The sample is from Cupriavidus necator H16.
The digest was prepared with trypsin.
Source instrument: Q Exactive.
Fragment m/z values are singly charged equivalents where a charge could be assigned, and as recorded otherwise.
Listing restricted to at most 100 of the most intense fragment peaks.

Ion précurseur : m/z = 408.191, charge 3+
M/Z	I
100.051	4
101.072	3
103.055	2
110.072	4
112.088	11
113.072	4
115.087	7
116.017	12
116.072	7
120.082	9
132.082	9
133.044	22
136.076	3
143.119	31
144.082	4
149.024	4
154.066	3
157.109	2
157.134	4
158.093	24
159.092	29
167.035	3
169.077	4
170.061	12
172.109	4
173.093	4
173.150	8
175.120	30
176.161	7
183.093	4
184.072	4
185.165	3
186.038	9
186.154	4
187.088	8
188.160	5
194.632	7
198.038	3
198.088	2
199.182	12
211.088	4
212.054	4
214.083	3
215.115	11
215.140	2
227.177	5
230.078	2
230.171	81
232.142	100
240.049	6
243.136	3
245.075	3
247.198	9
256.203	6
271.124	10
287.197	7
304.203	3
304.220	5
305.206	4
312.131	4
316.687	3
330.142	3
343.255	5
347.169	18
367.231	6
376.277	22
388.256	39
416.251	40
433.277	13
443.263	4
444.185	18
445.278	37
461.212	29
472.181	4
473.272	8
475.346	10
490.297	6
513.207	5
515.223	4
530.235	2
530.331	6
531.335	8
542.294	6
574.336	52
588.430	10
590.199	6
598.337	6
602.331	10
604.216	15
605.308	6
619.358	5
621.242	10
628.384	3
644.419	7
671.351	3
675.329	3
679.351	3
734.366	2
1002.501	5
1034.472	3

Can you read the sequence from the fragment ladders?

Precursor: m/z 408.191; charge: 3+; neutral mass: 1221.551 Da.

y-ion series, C-terminus onward, starting at 19.018 (water plus a proton):
y1 175.120: +156.102 = R
y2 232.142: +57.022 = G
y3 347.169: +115.027 = D
y4 461.212: +114.043 = N
y5 621.242: +160.030 = C(+57.02)
Last y ion to MH+: 601.32 = a gap consistent with W + W, after taking off the terminal +229.16

The b-ion series, read from the N-terminus, with a start of 1.007 (one proton):
b1 416.251: +415.244 = W with the terminal +229.16
b2 602.331: +186.080 = W

Assigned peptide [TMT6plex]-WWC[Carbamidomethyl]NDGR, theoretical mass 1221.555 Da.

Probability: 0.99
Assigned peaks: 232.142 -> y2, 230.171 -> whole tag, 574.336 -> a2, 416.251 -> b1, 388.256 -> a1, 175.120 -> y1, 461.212 -> y4, 159.092 -> Imm-W, 158.093 -> y1-NH3, 133.044 -> Imm-C(cam), 444.185 -> y4-NH3, 347.169 -> y3, 604.216 -> y5-NH3, 215.115 -> y2-NH3, 112.088 -> Imm-R-NH3, 621.242 -> y5, 602.331 -> b2, 330.142 -> y3-NH3, 157.109 -> y1-H2O, 230.078 -> int. ND, 734.366 -> a3